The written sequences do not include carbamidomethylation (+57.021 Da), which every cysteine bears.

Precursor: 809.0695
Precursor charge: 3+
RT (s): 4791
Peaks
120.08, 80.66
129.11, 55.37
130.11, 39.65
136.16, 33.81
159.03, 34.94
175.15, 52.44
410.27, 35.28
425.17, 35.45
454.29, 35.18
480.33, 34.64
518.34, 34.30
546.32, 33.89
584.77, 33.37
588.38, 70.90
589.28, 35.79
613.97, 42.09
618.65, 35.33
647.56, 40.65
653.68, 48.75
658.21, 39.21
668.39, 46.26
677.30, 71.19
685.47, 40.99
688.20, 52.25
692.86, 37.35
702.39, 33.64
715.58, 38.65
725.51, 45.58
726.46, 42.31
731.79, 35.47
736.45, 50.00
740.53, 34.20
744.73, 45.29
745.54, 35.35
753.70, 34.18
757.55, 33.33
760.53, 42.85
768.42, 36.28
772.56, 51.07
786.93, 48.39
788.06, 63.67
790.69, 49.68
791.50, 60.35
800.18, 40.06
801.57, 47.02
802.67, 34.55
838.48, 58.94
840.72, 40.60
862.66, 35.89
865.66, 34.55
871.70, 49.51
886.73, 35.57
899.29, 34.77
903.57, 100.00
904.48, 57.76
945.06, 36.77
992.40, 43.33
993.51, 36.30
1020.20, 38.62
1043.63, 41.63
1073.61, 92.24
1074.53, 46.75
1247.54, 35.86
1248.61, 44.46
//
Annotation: y1 (175.15), y4 (588.38), y5 (725.51), y6 (838.48), y16++ (992.40), b6 (685.47), b9 (1073.61), imm. W (159.03), y4 13C (589.28), b9 13C (1074.53)
Top hit: KENAEISWDQSAEVLHNWIR [almost certain]
PTMs: none; Molecular formula: C107H161N31O34; Calculated mass: 2424.1822 Da; Precursor mass error: +1.8 ppm; Intensity explained: 18%; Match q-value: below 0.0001; Neutral mass: 2424.187 Da; Residues the ladder does not order: K1-A4, E5-I6, S7-D9, Q10-V14, N17-I19

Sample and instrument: Proteins were subjected to digestion with trypsin. The mass spectrometer was Orbitrap Eclipse. Low-resolution MS/MS; allow 0.5 m/z on fragment masses.